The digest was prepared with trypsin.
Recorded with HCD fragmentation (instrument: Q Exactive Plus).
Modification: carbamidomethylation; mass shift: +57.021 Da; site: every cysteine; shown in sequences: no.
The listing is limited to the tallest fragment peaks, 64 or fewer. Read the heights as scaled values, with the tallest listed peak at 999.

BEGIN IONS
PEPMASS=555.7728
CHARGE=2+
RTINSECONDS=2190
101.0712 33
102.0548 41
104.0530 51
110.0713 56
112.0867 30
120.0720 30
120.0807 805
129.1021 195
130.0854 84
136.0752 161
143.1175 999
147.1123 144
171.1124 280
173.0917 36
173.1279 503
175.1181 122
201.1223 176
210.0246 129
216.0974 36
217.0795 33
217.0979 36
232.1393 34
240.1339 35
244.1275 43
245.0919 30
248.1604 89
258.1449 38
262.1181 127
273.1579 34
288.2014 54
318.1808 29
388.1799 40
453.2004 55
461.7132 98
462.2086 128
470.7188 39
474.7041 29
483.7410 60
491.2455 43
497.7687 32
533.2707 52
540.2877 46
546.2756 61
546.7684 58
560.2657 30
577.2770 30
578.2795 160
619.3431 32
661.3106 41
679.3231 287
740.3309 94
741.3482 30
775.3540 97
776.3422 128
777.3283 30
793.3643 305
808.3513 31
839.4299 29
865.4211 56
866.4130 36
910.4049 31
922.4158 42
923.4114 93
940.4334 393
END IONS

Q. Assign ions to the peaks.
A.
m/z 147.1123: y1
m/z 248.1604: y2
m/z 491.2455: y4
m/z 578.2795: y5
m/z 679.3231: y6
m/z 793.3643: y7
m/z 940.4334: y8
m/z 470.7188: y8(2+)
m/z 171.1124: b2
m/z 318.1808: b3
m/z 533.2707: b5
m/z 129.1021: y1-18
m/z 130.0854: y1-17
m/z 560.2657: y5-18
m/z 661.3106: y6-18
m/z 775.3540: y7-18
m/z 776.3422: y7-17
m/z 388.1799: y7-18(2+)
m/z 922.4158: y8-18
m/z 923.4114: y8-17
m/z 461.7132: y8-18(2+)
m/z 462.2086: y8-17(2+)
m/z 143.1175: a2
m/z 546.7684: precursor-18(2+)
m/z 216.0974: int NT
m/z 262.1181: int FN
m/z 102.0548: E immonium
m/z 120.0807: F immonium

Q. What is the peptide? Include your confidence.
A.
- GIFNTSNETK, very high

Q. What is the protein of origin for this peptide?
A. THO complex subunit 1 (Mp_3g00800, A0AAF6AW05), residues 282 to 291; number of other genes with the same peptide: 1.

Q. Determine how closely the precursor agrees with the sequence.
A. That is an error of -3.8 ppm, since the calculated m/z is 555.7749.

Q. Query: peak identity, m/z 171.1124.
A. Ion: b2. m/z: 171.1124. Corresponds to the first 2 residues (GI), charge 1+.